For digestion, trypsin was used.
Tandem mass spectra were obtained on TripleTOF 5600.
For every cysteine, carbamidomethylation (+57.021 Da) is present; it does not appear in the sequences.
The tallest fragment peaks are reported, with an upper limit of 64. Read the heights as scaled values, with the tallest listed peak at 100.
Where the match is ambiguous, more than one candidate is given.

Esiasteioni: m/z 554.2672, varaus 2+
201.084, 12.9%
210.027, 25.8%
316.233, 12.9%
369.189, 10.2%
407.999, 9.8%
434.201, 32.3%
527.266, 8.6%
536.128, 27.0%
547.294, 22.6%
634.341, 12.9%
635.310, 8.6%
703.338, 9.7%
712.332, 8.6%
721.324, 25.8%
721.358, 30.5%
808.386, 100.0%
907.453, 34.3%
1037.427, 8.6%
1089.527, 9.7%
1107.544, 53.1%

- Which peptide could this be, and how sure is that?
  #1 EAVSSSLSGDR 0.99

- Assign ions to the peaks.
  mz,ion
201.084,b2
434.201,y4
547.294,y5
703.338,y7-H2O
721.358,y7
808.386,y8
907.453,y9

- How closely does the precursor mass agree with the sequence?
  Calc. m/z 554.2675, error -0.5 ppm.